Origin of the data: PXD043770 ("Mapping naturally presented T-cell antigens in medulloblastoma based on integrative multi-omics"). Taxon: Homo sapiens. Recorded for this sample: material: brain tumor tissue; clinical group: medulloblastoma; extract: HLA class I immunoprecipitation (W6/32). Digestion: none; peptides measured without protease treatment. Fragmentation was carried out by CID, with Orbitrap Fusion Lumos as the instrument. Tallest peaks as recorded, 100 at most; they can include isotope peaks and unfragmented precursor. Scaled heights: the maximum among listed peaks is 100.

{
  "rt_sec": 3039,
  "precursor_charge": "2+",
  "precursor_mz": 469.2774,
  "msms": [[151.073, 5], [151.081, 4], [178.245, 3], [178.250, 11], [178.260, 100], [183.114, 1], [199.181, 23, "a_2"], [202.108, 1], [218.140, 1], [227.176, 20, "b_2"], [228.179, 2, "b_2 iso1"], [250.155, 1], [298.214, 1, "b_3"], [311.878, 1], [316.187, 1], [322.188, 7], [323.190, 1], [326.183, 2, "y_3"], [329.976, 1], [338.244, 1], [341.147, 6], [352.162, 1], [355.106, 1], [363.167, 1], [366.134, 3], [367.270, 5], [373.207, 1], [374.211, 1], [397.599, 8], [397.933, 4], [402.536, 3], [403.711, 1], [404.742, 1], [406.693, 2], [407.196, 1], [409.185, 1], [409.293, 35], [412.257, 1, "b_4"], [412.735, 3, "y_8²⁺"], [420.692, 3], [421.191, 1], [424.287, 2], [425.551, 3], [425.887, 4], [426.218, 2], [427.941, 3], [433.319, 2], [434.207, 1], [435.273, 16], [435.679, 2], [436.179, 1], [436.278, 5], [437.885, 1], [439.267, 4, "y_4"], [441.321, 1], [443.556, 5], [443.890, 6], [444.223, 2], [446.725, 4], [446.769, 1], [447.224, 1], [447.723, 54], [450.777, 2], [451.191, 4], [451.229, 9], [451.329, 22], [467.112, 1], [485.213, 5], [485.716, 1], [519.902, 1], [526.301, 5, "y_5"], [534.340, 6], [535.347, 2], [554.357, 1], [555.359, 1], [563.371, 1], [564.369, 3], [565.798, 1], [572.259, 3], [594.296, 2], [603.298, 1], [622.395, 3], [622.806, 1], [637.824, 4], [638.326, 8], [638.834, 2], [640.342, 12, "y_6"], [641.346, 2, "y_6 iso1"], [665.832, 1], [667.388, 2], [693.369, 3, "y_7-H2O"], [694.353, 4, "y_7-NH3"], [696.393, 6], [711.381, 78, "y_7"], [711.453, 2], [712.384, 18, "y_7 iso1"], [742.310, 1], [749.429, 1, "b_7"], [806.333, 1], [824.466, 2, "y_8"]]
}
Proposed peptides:
#1 LLANSIHGL (99%)
Modified residues: none
Formula: C42H72N12O12
Monoisotopic mass: 936.5393 Da
Precursor error: +1.0 ppm
Matched intensity: 29%
Taxon: Homo sapiens
Observed mass: 936.540 Da
Order not shown by the fragments: G8-L9